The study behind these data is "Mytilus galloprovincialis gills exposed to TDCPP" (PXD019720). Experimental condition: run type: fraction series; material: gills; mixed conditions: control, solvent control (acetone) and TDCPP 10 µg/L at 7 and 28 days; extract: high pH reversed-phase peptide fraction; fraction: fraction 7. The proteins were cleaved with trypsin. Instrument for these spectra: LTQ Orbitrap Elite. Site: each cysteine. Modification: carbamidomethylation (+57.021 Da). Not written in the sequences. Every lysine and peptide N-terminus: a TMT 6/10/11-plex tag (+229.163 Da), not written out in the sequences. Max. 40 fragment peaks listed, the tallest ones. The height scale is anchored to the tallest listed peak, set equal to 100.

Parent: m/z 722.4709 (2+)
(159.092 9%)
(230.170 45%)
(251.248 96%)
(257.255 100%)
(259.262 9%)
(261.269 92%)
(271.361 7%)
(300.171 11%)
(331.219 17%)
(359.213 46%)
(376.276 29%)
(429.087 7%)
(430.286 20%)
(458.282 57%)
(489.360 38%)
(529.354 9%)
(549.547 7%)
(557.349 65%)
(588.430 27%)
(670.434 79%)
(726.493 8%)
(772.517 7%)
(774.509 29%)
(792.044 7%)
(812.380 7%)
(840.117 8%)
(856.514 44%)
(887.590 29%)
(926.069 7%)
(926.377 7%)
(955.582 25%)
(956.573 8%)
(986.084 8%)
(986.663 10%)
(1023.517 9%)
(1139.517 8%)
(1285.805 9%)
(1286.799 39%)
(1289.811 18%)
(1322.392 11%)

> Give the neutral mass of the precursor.
In daltons, 1442.927, from (m/z − 1.00728) × 2.

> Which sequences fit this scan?
- EVVLWVLK: 0.99

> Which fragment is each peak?
* 159.092 = immonium W
* 230.170 = tag ion
* 300.171 = internal LW
* 331.219 = a1+
* 359.213 = b1+
* 376.276 = y1+
* 430.286 = a2+
* 458.282 = b2+
* 489.360 = y2+
* 529.354 = a3+
* 557.349 = b3+
* 588.430 = y3+
* 670.434 = b4+
* 774.509 = y4+
* 856.514 = b5+
* 887.590 = y5+
* 955.582 = b6+
* 986.663 = y6+

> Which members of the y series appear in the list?
y1, y2, y3, y4, y5 and y6.

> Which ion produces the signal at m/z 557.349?
That peak, m/z 557.349, is b3+: the first 3 residues (EVV), charge 1+.